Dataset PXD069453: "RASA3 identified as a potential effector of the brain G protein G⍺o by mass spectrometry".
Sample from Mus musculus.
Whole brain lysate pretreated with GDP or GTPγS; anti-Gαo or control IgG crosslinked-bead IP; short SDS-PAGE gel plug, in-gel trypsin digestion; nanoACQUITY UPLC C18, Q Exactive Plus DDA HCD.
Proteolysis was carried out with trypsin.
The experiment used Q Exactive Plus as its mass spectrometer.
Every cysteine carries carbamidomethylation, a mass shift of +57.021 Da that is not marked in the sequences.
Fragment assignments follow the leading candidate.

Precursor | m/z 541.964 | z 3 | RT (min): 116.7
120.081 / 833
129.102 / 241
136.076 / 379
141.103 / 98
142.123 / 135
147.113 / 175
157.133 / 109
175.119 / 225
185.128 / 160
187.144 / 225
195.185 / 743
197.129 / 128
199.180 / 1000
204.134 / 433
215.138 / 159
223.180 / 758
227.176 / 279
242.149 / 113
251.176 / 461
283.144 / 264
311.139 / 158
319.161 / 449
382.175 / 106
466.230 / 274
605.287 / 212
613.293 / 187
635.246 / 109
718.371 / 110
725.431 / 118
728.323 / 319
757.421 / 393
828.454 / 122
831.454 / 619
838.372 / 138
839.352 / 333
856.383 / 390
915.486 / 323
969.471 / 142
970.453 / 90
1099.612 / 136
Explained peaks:
y1 +R 175.119
y6 757.421
y7 +A 828.454
y8 +S 915.486
y10 +AL 1099.612
b2 +LT 215.138
b2-H2O 197.129
a2 187.144
int(FYA) 382.175
imm(F) 120.081
imm(Y) 136.076
Peptide: LTFYALSAPEKLDR
Certainty: 90%
Mods: none | Formula: C75H118N18O22 | Calculated mass: 1622.8668 Da | Share of listed intensity explained: 26% | Bond coverage: 6 of 13 | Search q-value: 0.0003 | Protein match: Protein EFR3 homolog B (Efr3b, Q6ZQ18) | Location: 39-52 | Order not fixed by the main ion series: L1-T2, F3-Y4, A5-L6, P9-D13